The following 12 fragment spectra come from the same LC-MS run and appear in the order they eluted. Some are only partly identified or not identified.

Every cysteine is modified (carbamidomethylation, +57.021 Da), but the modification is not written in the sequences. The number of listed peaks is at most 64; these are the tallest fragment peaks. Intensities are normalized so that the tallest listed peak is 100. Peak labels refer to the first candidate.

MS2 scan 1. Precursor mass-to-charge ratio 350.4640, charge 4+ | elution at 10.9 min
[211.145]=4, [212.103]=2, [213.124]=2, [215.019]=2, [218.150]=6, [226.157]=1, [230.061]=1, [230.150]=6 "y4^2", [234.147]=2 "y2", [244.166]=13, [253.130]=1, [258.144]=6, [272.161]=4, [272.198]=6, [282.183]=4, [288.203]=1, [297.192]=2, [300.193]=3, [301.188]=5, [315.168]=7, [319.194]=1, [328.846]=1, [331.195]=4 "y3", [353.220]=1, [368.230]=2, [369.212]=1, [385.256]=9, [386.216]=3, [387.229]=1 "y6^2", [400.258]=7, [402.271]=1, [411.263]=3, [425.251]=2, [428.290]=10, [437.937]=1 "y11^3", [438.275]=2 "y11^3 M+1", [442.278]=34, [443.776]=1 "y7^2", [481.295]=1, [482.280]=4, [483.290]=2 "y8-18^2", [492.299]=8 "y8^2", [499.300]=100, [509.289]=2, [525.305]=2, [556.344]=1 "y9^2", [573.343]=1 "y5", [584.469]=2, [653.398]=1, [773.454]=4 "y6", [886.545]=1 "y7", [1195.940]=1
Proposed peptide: SSLKPIK[+72.0211]NKPSK
Assignment confidence: tentative
Not ruled out: none close
Neutral mass: 1397.827 Da

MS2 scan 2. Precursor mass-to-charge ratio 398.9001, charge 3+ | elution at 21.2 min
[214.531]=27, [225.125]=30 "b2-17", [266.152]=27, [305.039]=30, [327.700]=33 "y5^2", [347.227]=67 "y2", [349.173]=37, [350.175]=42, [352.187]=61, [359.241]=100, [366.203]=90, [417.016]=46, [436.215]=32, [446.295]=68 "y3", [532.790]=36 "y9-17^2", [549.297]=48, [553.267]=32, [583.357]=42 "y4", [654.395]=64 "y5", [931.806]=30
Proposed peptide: LQGEIAHVK[+72.0211]K
Assignment confidence: tentative
Not ruled out: none close
Neutral mass: 1193.678 Da

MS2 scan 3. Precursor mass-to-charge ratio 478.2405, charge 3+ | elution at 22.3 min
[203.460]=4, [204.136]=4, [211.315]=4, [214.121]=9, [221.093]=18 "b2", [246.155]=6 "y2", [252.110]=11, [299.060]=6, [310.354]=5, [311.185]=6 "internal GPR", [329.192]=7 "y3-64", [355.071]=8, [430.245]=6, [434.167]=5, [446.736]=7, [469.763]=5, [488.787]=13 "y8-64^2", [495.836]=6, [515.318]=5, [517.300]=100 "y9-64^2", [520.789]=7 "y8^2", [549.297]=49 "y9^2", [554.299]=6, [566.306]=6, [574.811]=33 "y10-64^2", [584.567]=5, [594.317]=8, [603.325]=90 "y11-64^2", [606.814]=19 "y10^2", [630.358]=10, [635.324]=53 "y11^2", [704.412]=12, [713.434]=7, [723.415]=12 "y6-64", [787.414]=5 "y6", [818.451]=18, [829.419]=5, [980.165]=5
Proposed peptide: YGDGPRPPK[+72.0211]M[+15.9949]AR
Assignment confidence: leaning
Not ruled out: none close
Neutral mass: 1431.700 Da

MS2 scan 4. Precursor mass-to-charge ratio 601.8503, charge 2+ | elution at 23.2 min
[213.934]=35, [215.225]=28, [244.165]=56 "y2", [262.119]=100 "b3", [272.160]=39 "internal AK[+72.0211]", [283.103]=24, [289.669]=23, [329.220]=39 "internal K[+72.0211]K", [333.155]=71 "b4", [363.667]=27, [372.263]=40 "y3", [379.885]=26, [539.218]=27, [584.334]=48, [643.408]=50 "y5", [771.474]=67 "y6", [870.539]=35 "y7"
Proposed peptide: GGFAVQAK[+72.0211]KPK
Assignment confidence: leaning
Not ruled out: none close
Neutral mass: 1201.686 Da

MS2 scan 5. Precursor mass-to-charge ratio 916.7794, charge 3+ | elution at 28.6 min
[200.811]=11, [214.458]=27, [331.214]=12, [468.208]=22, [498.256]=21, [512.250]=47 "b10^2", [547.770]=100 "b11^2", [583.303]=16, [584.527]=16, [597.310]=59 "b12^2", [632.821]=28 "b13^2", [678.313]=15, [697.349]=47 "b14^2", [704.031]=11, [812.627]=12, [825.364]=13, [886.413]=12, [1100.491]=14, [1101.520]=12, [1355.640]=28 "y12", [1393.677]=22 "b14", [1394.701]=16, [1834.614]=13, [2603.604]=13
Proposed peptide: SRPK[+72.0211]SGGSGHAVAEPASPEQELDQNK
Assignment confidence: doubtful
Not ruled out: none close
Neutral mass: 2747.316 Da

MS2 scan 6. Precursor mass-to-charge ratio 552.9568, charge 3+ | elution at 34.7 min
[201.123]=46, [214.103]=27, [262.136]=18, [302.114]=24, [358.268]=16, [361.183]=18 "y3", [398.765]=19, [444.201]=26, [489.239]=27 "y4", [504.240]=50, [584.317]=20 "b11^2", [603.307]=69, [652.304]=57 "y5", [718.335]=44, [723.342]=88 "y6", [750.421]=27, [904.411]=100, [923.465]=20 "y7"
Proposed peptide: IGGHGPTLK[+72.0211]AYQEGR with an M+1 precursor
Assignment confidence: tentative
Not ruled out: none close
Neutral mass: 1655.849 Da (M+1 peak)

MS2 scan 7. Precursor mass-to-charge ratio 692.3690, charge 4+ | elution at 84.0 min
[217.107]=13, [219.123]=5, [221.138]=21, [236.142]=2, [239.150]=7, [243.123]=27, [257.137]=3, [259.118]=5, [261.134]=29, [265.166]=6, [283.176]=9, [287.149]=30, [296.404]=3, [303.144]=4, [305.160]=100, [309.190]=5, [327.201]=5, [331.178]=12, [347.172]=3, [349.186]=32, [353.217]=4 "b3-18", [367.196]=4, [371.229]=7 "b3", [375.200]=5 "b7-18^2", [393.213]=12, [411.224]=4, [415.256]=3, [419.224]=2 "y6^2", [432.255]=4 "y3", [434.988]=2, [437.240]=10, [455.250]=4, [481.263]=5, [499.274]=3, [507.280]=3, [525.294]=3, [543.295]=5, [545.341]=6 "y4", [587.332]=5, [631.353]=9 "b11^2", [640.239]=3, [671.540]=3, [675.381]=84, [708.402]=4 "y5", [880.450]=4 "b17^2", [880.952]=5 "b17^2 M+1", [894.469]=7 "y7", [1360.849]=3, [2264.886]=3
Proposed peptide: KELPDPSQRPLGEPSAGLGEYLK[+72.0211]GR
Assignment confidence: doubtful
Not ruled out: none close
Neutral mass: 2765.447 Da

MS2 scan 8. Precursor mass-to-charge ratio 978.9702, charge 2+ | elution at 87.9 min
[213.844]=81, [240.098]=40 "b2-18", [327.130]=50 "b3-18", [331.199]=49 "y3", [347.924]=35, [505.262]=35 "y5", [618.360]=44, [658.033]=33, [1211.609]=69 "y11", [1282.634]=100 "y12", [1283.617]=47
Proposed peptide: EQSEK[+72.0211]AAMYDIISSPSK with an M+1 precursor
Assignment confidence: tentative
Not ruled out: none close
Neutral mass: 1955.926 Da (M+1 peak)

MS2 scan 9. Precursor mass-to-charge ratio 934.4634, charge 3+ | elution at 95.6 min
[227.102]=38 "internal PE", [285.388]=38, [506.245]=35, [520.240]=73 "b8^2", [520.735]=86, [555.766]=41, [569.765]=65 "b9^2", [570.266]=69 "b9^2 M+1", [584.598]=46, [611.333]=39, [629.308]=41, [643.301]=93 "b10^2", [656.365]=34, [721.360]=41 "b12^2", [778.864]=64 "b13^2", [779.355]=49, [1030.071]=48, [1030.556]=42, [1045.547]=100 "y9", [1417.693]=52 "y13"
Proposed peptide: K[+72.0211]DTSNHFHVFVGDLSPEITTEDIK
Assignment confidence: tentative
Not ruled out: none close
Neutral mass: 2800.368 Da

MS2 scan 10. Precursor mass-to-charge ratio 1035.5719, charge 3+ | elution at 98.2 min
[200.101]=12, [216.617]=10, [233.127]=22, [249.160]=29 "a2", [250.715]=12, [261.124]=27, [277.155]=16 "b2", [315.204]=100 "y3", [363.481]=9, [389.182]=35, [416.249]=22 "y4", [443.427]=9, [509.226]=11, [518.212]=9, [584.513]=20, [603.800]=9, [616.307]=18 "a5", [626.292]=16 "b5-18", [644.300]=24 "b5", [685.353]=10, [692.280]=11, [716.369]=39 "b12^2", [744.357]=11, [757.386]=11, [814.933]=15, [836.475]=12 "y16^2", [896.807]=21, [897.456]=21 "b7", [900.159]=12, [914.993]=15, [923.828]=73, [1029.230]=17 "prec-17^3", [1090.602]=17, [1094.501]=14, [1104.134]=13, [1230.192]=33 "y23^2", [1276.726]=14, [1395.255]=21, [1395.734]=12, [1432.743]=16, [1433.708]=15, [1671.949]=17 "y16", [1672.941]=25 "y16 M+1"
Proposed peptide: YLETHPRPPKPDPVK[+72.0211]SVSSVLSSLTPAK with an M+2 precursor
Assignment confidence: tentative
Not ruled out: none close
Neutral mass: 3103.694 Da (M+2 peak)

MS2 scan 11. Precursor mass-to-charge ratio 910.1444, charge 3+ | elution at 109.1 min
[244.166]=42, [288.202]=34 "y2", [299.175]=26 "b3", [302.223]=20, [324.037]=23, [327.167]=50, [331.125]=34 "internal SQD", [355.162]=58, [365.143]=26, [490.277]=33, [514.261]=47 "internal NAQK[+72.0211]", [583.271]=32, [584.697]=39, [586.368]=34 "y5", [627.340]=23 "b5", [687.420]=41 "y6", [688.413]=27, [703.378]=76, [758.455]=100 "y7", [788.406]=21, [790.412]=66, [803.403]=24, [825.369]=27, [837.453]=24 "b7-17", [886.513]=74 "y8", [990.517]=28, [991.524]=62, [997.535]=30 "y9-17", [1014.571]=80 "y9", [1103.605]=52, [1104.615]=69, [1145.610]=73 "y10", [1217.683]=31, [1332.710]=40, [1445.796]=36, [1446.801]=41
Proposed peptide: INAQK[+72.0211]NLGIESQDVMQQATNAILR with an M+1 precursor
Assignment confidence: tentative
Not ruled out: none close
Neutral mass: 2727.411 Da (M+1 peak)

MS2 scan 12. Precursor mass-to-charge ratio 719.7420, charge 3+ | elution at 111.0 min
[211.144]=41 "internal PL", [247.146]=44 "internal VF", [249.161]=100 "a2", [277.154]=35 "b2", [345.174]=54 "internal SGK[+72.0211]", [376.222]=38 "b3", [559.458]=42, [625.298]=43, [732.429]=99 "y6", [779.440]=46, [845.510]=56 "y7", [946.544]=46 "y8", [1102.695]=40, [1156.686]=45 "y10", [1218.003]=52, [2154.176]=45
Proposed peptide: YIVFVTNYPLTISGK[+72.0211]IQK with an M+1 precursor
Assignment confidence: tentative
Not ruled out: none close
Neutral mass: 2156.204 Da (M+1 peak)

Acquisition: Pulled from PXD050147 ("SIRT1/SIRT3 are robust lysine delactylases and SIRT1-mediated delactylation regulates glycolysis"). The sample derives from Homo sapiens. Experimental condition: strain: HepG2; material: cells; health: hepatoblastoma; genotype: SIRT1 knockout; extract: lysine lactylation peptide enrichment (pan anti-Kla). Peptides were generated by digestion with trypsin. Fragmentation: HCD; instrument: Q Exactive HF.